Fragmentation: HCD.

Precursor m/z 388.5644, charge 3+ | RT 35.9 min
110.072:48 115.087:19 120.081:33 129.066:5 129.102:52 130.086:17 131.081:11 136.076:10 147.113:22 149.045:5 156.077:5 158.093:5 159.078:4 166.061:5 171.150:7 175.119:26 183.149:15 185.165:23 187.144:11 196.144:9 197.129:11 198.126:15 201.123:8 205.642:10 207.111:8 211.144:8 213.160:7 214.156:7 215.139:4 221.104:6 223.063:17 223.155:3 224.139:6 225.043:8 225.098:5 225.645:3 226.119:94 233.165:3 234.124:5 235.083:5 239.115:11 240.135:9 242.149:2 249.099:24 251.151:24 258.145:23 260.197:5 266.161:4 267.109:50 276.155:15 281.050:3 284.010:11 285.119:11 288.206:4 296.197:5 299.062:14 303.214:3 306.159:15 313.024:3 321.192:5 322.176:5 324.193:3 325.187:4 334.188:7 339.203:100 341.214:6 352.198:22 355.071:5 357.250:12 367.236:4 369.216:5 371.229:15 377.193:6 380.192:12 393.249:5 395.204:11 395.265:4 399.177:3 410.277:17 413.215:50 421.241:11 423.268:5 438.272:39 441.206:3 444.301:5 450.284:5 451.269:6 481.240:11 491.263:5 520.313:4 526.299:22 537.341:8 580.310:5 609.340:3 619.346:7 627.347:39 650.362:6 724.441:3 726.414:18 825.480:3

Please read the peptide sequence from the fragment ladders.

With m/z 388.5644 and charge 3+, the precursor has a neutral mass of 1162.671 Da.

The y ladder begins at 19.018 (water plus a proton) and is read from the C-terminus:
y1 147.113: +128.095 = K
y2 276.155: +129.042 = E
y3 413.215: +137.060 = H
y4 526.299: +113.084 = L/I
y5 627.347: +101.048 = T
y6 726.414: +99.067 = V
y7 825.480: +99.066 = V
From the last y ion to the whole peptide (MH+): 338.20 = a gap (residues unknown)

Beginning at a proton (1.007), read the b ions from the N-terminus:
b2 226.119: +225.112 = a gap that may be P + Q (this step gives no order)
b3 339.203: +113.084 = L/I
b4 438.272: +99.069 = V
b5 537.341: +99.069 = V

Putting the steps together: (225.112 Da)LVVTLHEK. This is not a full sequence. Any L could be I.

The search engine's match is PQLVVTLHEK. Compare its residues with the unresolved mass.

PQ weighs 225.111, for the gap of 225.112.
Total: 1162.671 Da calculated, 1162.671 Da from the precursor.

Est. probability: 99%
Fragment ions: {"110.072": "H immonium", "129.102": "y1-H2O+", "130.086": "y1-NH3+", "147.113": "y1+", "185.165": "internal LV-CO", "187.144": "internal TL-CO", "197.129": "internal TL-H2O", "198.126": "a2+", "201.123": "internal VT", "207.111": "y3++", "213.160": "internal LV", "214.156": "internal QL-CO", "215.139": "internal TL", "223.155": "internal LH-CO", "226.119": "b2+", "239.115": "internal HE-CO", "242.149": "internal QL", "249.099": "internal HE-H2O", "251.151": "internal LH", "258.145": "y2-H2O+", "267.109": "internal HE", "276.155": "y2+", "321.192": "b3-H2O+", "322.176": "b3-NH3+", "334.188": "internal TLH-H2O", "339.203": "b3+", "352.198": "internal TLH", "380.192": "internal LHE", "395.204": "y3-H2O+", "410.277": "a4+", "413.215": "y3+", "421.241": "b4-NH3+", "438.272": "b4+", "451.269": "internal VTLH", "481.240": "internal TLHE", "520.313": "b5-NH3+", "526.299": "y4+", "537.341": "b5+", "609.340": "y5-H2O+", "627.347": "y5+", "726.414": "y6+", "825.480": "y7+"}